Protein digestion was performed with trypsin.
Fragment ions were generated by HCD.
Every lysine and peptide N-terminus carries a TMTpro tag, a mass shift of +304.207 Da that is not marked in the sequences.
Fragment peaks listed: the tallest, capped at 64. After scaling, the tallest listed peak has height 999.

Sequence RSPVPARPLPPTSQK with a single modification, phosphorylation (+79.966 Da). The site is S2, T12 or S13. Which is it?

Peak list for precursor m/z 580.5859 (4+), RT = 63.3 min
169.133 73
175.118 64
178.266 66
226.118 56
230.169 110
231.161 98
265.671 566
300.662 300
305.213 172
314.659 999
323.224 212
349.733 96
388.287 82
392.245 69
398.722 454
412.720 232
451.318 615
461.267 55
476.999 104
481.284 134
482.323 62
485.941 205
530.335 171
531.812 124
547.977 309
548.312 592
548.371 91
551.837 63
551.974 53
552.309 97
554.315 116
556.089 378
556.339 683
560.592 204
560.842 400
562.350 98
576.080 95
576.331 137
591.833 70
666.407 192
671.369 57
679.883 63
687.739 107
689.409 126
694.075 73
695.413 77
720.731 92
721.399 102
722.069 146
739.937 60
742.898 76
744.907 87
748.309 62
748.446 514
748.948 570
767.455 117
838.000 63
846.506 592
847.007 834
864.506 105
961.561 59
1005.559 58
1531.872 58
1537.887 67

Modified at S2: RS[+79.9663]PVPARPLPPTSQK. A fit to b2++ at 314.659, b4++ at 412.720 and y11++ at 748.446 is obtained with S2 and not with T12. For b2++ at 314.659, b4++ at 412.720 and y11++ at 748.446, S2 gives a match and placement on S13 gives none.

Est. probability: 0.99
Ions assigned:
| m/z | ion |
|---|---|
| 314.659 | b2++ |
| 847.007 | y13++ isotope |
| 556.339 | prec-H3PO4++++ isotope |
| 451.318 | y1 |
| 846.506 | y13++ |
| 748.948 | y11++ isotope |
| 265.671 | b2-H3PO4++ |
| 748.446 | y11++ |
| 556.089 | prec-H3PO4++++ |
| 412.720 | b4++ |
| 485.941 | b10+++ |
| 666.407 | y3 |
| 305.213 | tag ion |
| 530.335 | b2-H3PO4 |
| 576.331 | prec-NH3++++ |
| 481.284 | y6++ |
| 767.455 | y4 |
| 864.506 | y5 |
| 231.161 | b1++ |
| 562.350 | y2-NH3 |
| 552.309 | b12+++ isotope |
| 576.080 | prec-H2O++++ |
| 679.883 | b9++ |
| 838.000 | y13-NH3++ |
| 739.937 | y11-NH3++ |
| 961.561 | y6 |
| 671.369 | b9-NH3++ |
| 551.974 | b12+++ |